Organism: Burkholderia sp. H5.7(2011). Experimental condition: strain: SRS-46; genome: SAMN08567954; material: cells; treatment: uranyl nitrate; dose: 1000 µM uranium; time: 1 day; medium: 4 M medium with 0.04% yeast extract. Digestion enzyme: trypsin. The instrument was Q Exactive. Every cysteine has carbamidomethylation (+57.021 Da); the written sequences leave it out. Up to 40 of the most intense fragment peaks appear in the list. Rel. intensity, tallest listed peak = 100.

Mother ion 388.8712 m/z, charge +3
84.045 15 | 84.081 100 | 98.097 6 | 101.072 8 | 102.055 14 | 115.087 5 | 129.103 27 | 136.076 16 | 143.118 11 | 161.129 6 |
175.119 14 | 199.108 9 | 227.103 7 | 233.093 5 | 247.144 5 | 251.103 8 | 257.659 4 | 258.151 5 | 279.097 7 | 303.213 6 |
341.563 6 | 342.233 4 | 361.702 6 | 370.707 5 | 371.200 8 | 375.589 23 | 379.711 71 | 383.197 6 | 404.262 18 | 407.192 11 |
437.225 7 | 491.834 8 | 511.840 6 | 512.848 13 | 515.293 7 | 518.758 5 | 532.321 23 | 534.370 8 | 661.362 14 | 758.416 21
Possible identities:
1. KYDPEQTKR (confidence 0.99)
Modifications: none
Identified fragments:
84.045 15 (imm E-H2O) | 84.081 100 (imm K-NH3) | 98.097 6 (?) | 101.072 8 (imm Q) | 102.055 14 (imm E) | 115.087 5 (?) | 129.103 27 (?) | 136.076 16 (imm Y) | 143.118 11 (?) | 161.129 6 (?) |
175.119 14 (y1) | 199.108 9 (int. PE-CO) | 227.103 7 (int. PE) | 233.093 5 (?) | 247.144 5 (?) | 251.103 8 (int. YD-CO) | 257.659 4 (y4-H2O^2+) | 258.151 5 (y4-NH3^2+) | 279.097 7 (int. YD) | 303.213 6 (y2) |
341.563 6 (?) | 342.233 4 (?) | 361.702 6 (?) | 370.707 5 (y6-H2O^2+) | 371.200 8 (y6-NH3^2+) | 375.589 23 (?) | 379.711 71 (y6^2+) | 383.197 6 (p-NH3^3+) | 404.262 18 (y3) | 407.192 11 (b3) |
437.225 7 (y7^2+) | 491.834 8 (?) | 511.840 6 (?) | 512.848 13 (?) | 515.293 7 (y4-NH3) | 518.758 5 (y8^2+) | 532.321 23 (y4) | 534.370 8 (?) | 661.362 14 (y5) | 758.416 21 (y6)